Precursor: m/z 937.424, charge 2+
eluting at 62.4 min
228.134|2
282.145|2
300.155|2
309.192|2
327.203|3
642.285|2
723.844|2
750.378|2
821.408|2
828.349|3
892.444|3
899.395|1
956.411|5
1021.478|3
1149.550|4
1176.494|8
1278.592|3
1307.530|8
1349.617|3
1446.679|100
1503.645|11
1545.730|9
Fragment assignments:
ion	m/z
y5	642.285
y7 +GE	828.349
y8 +A	899.395
y9 +G	956.411
y11 +GY	1176.494
y12 +M	1307.530
y14 +PV	1503.645
b3 +EVA	300.155
b3-18	282.145
Peptide: EVAAPVMGYGAGETEQQH (90%)
PTMs: none | Formula: C79H120N22O29S | Bonds covered: 8 of 17 | Protein: Glycosyltransferase subfamily 4-like N-terminal domain-containing protein (CHLRE_12g516550v5, A0A2K3D3T2)
Another precursor seems to contribute: QVVVPAEQEAATAASTSGR, charge 2, m/z 936.48; its peaks: b2 228.134, b3 327.203, y8 750.378, y9 821.408, y10 892.444, y12 1149.550, y13 1278.592, y15 1446.679

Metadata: The analysed material came from Chlamydomonas reinhardtii. Conditions of this sample: material: isolated lipid droplets; treatment: nitrogen starvation; genotype: abhd1-2 knockout. Protein cleavage by trypsin. Recorded on Q Exactive HF.